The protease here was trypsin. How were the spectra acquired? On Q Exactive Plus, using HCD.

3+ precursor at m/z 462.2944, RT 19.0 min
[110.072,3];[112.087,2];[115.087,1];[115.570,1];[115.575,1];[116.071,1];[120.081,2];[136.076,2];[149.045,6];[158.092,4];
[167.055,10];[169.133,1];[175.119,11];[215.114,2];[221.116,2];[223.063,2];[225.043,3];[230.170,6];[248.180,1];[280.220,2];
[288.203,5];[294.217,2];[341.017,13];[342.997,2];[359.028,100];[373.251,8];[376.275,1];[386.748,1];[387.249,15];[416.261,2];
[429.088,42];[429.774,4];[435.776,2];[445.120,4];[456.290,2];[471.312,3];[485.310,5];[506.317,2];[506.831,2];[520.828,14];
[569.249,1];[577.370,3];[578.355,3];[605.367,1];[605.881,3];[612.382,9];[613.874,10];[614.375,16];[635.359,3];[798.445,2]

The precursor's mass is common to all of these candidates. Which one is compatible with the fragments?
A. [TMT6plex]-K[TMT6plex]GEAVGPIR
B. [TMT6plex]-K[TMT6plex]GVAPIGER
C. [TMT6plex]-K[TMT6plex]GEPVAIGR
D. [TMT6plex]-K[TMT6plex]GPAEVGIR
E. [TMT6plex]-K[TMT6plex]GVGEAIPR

Option C. Matched b and y ion counts: 7 for A, 4 for B, 11 for C, 6 for D and 5 for E.

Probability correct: 0.99
Fragment matches:
* 112.087 = R-NH3 immonium
* 158.092 = y1-NH3
* 175.119 = y1
* 215.114 = y2-NH3
* 230.170 = tag ion
* 294.217 = b1^2
* 387.249 = b3^2
* 416.261 = y4
* 435.776 = b4^2
* 456.290 = parent-H2O^3
* 485.310 = b5^2
* 520.828 = b6^2
* 577.370 = b7^2
* 605.881 = b8^2
* 612.382 = y6
* 798.445 = y8